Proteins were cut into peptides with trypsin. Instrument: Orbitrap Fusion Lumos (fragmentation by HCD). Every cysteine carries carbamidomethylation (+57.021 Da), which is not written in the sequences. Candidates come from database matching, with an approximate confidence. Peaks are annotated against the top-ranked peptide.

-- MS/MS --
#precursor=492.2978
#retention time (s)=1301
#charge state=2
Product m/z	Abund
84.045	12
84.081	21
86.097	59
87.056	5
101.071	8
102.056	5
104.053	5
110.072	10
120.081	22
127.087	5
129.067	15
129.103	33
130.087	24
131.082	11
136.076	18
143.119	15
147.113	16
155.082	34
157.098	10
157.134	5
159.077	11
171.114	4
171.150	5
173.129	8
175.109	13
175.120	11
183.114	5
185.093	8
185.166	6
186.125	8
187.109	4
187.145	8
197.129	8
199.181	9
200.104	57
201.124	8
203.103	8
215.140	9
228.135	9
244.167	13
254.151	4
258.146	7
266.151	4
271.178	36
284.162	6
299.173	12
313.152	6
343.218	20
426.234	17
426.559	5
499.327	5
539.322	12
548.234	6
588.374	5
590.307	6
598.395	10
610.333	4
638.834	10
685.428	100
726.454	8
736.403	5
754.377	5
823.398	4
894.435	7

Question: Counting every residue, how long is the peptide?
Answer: A total of 10 residues.

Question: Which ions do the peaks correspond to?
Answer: 147.113: y(1), 244.167: y(2), 499.327: y(5), 598.395: y(6), 726.454: y(7), 159.077: b(2), 258.146: b(3), 129.103: y(1)-H2O, 130.087: y(1)-NH3, 131.082: a(2), 84.045: immonium Q-NH3, 84.081: immonium K-NH3, 86.097: immonium L/I, 101.071: immonium Q

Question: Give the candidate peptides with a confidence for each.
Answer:
  SAVQVAALPK (secure)